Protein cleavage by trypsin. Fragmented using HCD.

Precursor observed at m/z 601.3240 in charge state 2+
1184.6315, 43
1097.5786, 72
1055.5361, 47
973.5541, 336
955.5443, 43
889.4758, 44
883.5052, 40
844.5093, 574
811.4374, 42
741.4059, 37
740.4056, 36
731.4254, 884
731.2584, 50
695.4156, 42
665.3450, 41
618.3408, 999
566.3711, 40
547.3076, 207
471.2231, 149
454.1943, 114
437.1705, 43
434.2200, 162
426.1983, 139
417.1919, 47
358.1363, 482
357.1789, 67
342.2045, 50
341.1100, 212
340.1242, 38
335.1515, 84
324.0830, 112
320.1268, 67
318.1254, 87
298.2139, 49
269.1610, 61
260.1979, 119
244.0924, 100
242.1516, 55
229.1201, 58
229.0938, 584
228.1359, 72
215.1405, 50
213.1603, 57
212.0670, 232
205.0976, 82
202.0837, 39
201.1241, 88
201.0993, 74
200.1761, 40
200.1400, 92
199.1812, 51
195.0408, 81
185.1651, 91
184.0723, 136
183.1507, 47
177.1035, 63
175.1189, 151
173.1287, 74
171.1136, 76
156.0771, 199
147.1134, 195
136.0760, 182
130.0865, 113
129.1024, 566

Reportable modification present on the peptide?
Yes - carbamidomethylation on C9.

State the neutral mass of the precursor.
Result 1200.633 Da; calc: (m/z − 1.00728) × 2.

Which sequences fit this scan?
  NNELIALVC[Carbamidomethyl]R, probability 99%

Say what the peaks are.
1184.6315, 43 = ?
1097.5786, 72 = ?
1055.5361, 47 = ?
973.5541, 336 = y8
955.5443, 43 = y8-H2O
889.4758, 44 = ?
883.5052, 40 = ?
844.5093, 574 = y7
811.4374, 42 = ?
741.4059, 37 = ?
740.4056, 36 = ?
731.4254, 884 = y6
731.2584, 50 = ?
695.4156, 42 = ?
665.3450, 41 = ?
618.3408, 999 = y5
566.3711, 40 = ?
547.3076, 207 = y4
471.2231, 149 = b4
454.1943, 114 = b4-NH3
437.1705, 43 = ?
434.2200, 162 = y3
426.1983, 139 = ?
417.1919, 47 = y3-NH3
358.1363, 482 = b3
357.1789, 67 = internal NEL
342.2045, 50 = ?
341.1100, 212 = b3-NH3
340.1242, 38 = b3-H2O
335.1515, 84 = y2
324.0830, 112 = ?
320.1268, 67 = ?
318.1254, 87 = y2-NH3
298.2139, 49 = internal LIA
269.1610, 61 = ?
260.1979, 119 = ?
244.0924, 100 = internal NE
242.1516, 55 = ?
229.1201, 58 = ?
229.0938, 584 = b2
228.1359, 72 = ?
215.1405, 50 = ?
213.1603, 57 = internal LV
212.0670, 232 = b2-NH3
205.0976, 82 = ?
202.0837, 39 = ?
201.1241, 88 = ?
201.0993, 74 = a2
200.1761, 40 = ?
200.1400, 92 = ?
199.1812, 51 = ?
195.0408, 81 = ?
185.1651, 91 = internal LV-CO
184.0723, 136 = ?
183.1507, 47 = ?
177.1035, 63 = ?
175.1189, 151 = y1
173.1287, 74 = ?
171.1136, 76 = ?
156.0771, 199 = ?
147.1134, 195 = ?
136.0760, 182 = ?
130.0865, 113 = ?
129.1024, 566 = ?

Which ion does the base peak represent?
The ion y5 gives the peak at m/z 618.3408; it corresponds to the last 5 residues (ALVCR), charge 1+.

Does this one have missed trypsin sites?
No site was missed.

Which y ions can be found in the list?
y1, y2, y3, y4, y5, y6, y7 and y8.

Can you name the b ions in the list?
b2, b3 and b4.